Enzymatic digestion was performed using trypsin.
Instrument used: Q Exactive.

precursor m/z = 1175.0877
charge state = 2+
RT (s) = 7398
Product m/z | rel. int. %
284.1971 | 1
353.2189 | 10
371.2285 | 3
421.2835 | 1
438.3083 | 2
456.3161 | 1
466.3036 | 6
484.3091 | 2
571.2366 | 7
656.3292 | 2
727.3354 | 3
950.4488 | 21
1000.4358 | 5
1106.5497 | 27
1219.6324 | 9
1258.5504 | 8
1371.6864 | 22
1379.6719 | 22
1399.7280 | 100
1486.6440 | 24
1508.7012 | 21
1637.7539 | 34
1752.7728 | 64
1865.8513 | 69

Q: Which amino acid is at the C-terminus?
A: Phenylalanine, i.e. F.

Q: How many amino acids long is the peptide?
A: 21 amino acid residues.

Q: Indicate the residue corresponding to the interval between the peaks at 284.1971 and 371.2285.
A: Gap: 87.0314 | Match: serine (S) | Residue mass: 87.0320

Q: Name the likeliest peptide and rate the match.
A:
* GIISILDEEC[Carbamidomethyl]LRPGEATDLTF [0.99]

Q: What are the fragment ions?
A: b12 1399.73; y16 1865.85; y15 1752.77; y14 1637.75; y10 1106.55; y12 1379.67; y9 950.45; y13 1508.70; b4-H2O 353.22; y11 1219.63; int(PGEATD) 571.24; b5-H2O 466.30; b4 371.23; b5 484.31; b3 284.20; a5 456.32

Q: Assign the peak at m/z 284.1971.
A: m/z 284.1971 is due to b3, that is, the first 3 residues (GII), charge 1+.

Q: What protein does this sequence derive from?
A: Unconventional myosin-Ic (MYO1C, O00159), residues 489 to 509.

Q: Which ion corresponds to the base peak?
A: The peak at m/z 1399.7280 comes from b12, that is, the first 12 residues (GIISILDEECLR), charge 1+.

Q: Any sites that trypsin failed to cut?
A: Zero.